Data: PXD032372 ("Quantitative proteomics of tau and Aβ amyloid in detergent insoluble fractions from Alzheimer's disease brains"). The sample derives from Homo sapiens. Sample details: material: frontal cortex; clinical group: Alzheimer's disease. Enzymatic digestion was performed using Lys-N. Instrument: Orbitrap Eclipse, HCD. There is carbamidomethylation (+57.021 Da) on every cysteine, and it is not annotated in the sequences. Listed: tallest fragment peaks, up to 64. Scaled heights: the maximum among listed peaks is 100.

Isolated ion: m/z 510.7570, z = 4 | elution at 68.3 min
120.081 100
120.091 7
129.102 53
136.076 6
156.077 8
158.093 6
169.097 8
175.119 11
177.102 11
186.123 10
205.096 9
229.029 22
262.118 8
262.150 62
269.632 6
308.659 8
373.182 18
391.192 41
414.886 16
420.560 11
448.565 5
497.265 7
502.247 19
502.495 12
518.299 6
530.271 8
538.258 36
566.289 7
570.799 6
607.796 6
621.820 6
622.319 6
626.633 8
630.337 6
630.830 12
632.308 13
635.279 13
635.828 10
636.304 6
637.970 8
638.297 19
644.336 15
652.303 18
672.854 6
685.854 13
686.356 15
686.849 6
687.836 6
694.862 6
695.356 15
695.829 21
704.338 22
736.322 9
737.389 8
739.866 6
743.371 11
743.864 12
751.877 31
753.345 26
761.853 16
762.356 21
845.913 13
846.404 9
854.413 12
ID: KGFGKDGFRFFTNFESR
Est. probability: 0.99
Modified residues: none; Monoisotopic mass: 2039.0013 Da; Mass error: -1.2 ppm; Cleavages seen: 13 of 16; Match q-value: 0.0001; Protein match: Pyridoxine-5'-phosphate oxidase (PNPO, Q9NVS9); Organism: Homo sapiens; Stretches of unproven order: G4-K5, G7-R9
Annotation: 120.081: Imm-F; 262.150: y_2; 391.192: y_3; 538.258: y_4; 751.877: b_13++; 753.345: y_6; 704.338: y_11++; 762.356: y_12++ isotope; 695.829: y_11-NH3++; 652.303: y_5; 373.182: b_4-NH3; 761.853: y_12++; 686.356: b_12-H2O++ isotope; 644.336: b_11++; 635.279: y_5-NH3; 685.854: b_12-H2O++; 854.413: y_14++; 743.371: b_13-NH3++; 177.102: internal GF-CO; 175.119: y_1; 186.123: b_2; 635.828: b_11-NH3++; 205.096: internal GF; 736.322: y_6-NH3; 637.970: y_16+++; 308.659: b_6-NH3++; 262.118: internal NF; 169.097: b_2-NH3; 497.265: b_9++; 518.299: b_5; 269.632: y_4++; 570.799: b_10++; 694.862: b_12++; 158.093: y_1-NH3